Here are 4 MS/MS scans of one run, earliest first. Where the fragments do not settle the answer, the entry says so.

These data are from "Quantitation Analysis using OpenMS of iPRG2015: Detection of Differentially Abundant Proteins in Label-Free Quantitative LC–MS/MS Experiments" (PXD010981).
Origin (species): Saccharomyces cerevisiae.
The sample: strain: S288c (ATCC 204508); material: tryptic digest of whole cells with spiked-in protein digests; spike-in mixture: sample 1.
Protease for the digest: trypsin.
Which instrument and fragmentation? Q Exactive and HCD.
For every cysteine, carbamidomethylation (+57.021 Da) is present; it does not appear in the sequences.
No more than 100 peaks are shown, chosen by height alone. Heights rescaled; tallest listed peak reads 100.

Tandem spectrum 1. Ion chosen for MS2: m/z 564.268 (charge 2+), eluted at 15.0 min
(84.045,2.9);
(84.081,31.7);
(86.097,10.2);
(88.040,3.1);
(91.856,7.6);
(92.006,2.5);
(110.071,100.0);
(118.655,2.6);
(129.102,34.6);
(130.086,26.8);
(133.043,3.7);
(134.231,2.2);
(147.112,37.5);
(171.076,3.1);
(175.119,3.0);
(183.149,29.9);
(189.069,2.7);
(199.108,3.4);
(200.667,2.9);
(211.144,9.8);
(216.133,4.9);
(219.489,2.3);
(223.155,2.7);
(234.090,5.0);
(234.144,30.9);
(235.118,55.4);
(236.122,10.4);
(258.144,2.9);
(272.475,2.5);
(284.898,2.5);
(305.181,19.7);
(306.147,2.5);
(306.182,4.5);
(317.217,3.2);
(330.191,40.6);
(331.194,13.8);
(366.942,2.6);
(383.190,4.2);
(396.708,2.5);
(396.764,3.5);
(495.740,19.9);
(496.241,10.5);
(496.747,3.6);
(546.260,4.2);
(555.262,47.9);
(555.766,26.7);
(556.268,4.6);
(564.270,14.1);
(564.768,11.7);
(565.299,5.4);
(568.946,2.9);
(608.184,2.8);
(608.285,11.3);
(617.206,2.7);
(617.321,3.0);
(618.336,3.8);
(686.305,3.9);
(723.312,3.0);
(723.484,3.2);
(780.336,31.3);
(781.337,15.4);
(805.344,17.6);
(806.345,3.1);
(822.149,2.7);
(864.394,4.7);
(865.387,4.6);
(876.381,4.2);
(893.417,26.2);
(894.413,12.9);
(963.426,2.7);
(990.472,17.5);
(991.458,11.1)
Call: HPLGDTSDASK
Match confidence: confident
Formula: C46H74N14O19; Bonds covered: 8 of 10; Protein match: Protein EMP47 (EMP47, P43555); Order not shown by the fragments: T6-D8
Peak identities:
mz,ion
84.081,imm(K-NH3)
86.097,imm(L/I)
88.040,imm(D)
110.071,imm(H)
129.102,y1-H2O
130.086,y1-NH3
147.112,y1
183.149,internal PL-CO
211.144,internal PL
216.133,y2-H2O
234.144,y2
235.118,b2
236.122,b2 13C
305.181,y3
306.182,y3 13C
330.191,b3-H2O
331.194,b3-H2O 13C
383.190,internal PLGD
495.740,y10++
496.241,y10++ 13C
496.747,y10++ 13C2
555.262,precursor-H2O++
555.766,precursor-H2O++ 13C
556.268,precursor-H2O++ 13C2
564.270,precursor++
564.768,precursor++ 13C
608.285,y6
723.312,y7
780.336,y8
781.337,y8 13C
805.344,b8-H2O
806.345,b8-H2O 13C
876.381,b9-H2O
893.417,y9
894.413,y9 13C
990.472,y10

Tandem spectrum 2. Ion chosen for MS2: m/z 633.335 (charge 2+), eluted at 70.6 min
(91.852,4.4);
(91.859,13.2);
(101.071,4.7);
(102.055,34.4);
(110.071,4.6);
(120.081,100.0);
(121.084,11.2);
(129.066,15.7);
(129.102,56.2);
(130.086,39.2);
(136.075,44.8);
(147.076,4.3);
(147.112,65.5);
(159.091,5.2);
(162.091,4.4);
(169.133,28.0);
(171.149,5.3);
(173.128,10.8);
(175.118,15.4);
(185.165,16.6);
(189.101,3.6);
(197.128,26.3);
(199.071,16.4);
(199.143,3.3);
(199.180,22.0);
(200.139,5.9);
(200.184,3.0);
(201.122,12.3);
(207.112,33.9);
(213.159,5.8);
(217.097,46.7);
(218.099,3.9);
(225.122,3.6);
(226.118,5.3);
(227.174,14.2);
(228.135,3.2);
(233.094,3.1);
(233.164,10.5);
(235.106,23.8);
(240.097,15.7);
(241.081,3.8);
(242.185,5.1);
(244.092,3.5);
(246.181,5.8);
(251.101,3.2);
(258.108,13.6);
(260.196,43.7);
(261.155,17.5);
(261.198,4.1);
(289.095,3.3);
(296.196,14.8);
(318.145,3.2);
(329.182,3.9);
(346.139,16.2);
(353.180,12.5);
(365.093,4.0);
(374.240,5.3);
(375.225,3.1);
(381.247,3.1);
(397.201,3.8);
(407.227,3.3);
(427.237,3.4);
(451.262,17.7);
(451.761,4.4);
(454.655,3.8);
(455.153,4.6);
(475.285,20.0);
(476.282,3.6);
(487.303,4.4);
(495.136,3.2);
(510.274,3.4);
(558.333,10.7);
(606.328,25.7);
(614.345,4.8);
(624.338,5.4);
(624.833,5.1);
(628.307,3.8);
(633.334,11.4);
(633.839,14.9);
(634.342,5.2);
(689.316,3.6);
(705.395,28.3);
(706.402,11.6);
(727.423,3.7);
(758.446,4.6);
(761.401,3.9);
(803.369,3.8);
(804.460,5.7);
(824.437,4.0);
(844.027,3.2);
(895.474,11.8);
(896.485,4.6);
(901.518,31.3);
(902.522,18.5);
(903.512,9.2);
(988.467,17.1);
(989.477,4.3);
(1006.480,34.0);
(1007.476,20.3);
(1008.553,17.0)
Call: FSEPVVMTLNK with an M+1 precursor
Match confidence: confident
Formula: C57H93N13O17S; Bonds covered: 9 of 10; Protein match: Histone chaperone RTT106 (RTT106, P40161); Order not shown by the fragments: F1-S2
Peak identities:
mz,ion
102.055,imm(E)
120.081,imm(F)
121.084,imm(F) 13C
129.102,y1-H2O
130.086,y1-NH3
147.112,y1
207.112,a2
217.097,b2-H2O
218.099,b2-H2O 13C
235.106,b2
261.155,y2
296.196,internal PVV
329.182,internal TLN
346.139,b3-H2O
374.240,y3
427.237,internal PVVM
451.262,y8++
451.761,y8++ 13C
475.285,y4
606.328,y5
705.395,y6
706.402,y6 13C
804.460,y7
901.518,y8
902.522,y8 13C

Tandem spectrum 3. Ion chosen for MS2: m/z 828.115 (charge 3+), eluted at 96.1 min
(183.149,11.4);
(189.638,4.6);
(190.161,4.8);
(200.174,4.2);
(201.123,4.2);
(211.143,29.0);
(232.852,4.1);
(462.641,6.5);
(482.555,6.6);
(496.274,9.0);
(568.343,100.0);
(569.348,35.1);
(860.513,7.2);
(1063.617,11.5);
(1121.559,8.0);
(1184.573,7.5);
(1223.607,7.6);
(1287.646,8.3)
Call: KNPYYDLLNPSIPIVADPPVQK with an M+1 precursor
Match confidence: tentative
Peak identities:
mz,ion
183.149,internal IP-CO
201.123,internal SI
211.143,internal IP
496.274,internal PIVAD
568.343,y5
569.348,y5 13C
1063.617,y10
1121.559,b9
1287.646,b11-H2O

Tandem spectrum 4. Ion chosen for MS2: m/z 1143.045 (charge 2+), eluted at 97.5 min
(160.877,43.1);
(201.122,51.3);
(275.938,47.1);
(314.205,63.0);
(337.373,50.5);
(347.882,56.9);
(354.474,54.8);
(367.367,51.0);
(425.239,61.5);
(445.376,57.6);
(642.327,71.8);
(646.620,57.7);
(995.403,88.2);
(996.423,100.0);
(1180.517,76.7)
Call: IISISDFNTLANPSMEDMASK with an M+1 precursor
Match confidence: tentative
Peak identities:
mz,ion
314.205,b3
995.403,y9
1180.517,y11